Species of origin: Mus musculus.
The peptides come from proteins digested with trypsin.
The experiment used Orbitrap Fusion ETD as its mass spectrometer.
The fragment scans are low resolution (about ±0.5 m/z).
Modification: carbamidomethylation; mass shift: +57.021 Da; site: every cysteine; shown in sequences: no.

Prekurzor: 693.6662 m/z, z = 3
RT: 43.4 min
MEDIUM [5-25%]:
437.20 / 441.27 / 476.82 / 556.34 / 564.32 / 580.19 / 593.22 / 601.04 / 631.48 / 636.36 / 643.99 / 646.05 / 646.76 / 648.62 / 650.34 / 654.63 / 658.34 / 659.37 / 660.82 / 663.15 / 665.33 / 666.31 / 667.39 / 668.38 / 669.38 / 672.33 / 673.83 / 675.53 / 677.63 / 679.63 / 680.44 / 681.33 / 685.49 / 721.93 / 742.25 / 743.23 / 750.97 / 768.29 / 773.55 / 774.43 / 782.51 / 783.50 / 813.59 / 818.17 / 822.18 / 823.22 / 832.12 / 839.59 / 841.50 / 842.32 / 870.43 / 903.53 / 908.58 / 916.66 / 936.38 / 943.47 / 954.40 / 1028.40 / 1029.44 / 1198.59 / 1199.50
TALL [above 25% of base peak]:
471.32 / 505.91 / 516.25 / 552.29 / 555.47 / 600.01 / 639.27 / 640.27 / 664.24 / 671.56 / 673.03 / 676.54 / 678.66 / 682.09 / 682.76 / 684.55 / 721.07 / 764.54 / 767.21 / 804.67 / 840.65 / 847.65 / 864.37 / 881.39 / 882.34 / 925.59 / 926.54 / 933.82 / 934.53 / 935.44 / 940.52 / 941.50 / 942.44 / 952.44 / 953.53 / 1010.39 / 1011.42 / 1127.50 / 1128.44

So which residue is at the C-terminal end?
That is arginine (R).

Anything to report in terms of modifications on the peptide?
None to report.

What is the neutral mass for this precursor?
First m/z − 1.00728, then × 3: 2077.977 Da.

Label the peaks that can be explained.
y3+ +YVR 437.20
y4+ +D 552.29
y5+ +S 639.27
y6+ +Q 767.21
y7+ +N 881.39
y8+ +A 952.44
y12++ 669.38
y14++ +PE 782.51
y17++ +GMD 933.82
b5+ 516.25
b7+ +PE 742.25
b8+ +Q 870.43
b9+ +A 941.50
b9++ 471.32
b10+ +S 1028.40
b11+ +V 1127.50
b11++ 564.32
b12+ +A 1198.59
b12++ 600.01
b14++ +NQ 721.07
b15++ +S 764.54
b17++ +DY 903.53
y7-NH3+ 864.37
b10-H2O++ 505.91
b11-H2O++ 555.47
y5+ iso1 640.27
y6+ iso1 768.29
y7+ iso1 882.34
b9+ iso1 942.44
b10+ iso1 1029.44
b11+ iso1 1128.44
b12+ iso1 1199.50

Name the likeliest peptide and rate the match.
LVGMDPEQASVANQSDYVR (99%)

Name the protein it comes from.
Palmitoyltransferase ZDHHC20 (Zdhhc20, Q5Y5T1), residues 311 to 329.